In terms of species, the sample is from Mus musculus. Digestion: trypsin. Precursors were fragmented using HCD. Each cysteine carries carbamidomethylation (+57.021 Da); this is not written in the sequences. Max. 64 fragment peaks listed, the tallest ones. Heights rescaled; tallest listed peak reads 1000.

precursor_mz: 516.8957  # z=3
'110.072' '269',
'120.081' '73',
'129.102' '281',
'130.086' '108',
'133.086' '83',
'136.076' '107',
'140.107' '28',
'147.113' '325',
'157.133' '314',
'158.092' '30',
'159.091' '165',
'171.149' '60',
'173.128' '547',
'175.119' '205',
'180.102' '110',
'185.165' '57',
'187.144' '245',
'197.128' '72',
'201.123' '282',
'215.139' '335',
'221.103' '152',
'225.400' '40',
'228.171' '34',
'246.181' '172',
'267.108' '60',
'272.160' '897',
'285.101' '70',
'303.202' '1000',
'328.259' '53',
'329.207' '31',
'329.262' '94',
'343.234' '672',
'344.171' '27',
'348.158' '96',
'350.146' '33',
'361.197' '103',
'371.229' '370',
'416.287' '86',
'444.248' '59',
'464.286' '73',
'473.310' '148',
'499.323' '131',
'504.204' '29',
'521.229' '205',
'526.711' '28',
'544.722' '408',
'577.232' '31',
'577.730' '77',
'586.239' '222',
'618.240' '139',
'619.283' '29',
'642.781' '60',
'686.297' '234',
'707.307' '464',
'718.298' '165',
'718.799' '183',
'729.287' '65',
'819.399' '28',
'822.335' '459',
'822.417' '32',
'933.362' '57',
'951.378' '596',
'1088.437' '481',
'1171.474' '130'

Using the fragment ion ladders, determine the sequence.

In neutral form, the 3+ precursor at m/z 516.8957 has a mass of 1547.665 Da.

Series: y; read from: C-terminus; start: water plus a proton (19.018):
y1 175.119: +156.101 = R
y2 361.197: +186.078 = W
y3 521.229: +160.032 = C(+57.02)
y4 707.307: +186.078 = W
y5 822.335: +115.028 = D
y6 951.378: +129.043 = E
y7 1088.437: +137.059 = H
Gap from the last y ion to MH+: 460.24 = residues left unassigned

Together the steps give {460.24}HEDWCWR, with each open stretch written as its mass.

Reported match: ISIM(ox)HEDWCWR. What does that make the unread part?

460.24 Da is ISIM(ox), whose residues add up to 460.236.
Its calculated mass is 1547.665 Da, and the precursor gives 1547.665.

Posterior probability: 0.99
Explained peaks: [(951.378, "y6"), (173.128, "a2"), (1088.437, "y7"), (707.307, "y4"), (822.335, "y5"), (544.722, "y7^2"), (201.123, "b2"), (110.072, "immonium H"), (686.297, "y10-64^2"), (586.239, "y8-64^2"), (175.119, "y1"), (521.229, "y3"), (718.799, "y10^2 iso1"), (718.298, "y10^2"), (159.091, "immonium W"), (618.240, "y8^2"), (1171.474, "y8-64"), (361.197, "y2"), (348.158, "SIM(ox) internal"), (933.362, "y6-18"), (158.092, "y1-17"), (504.204, "y3-17"), (344.171, "y2-17")]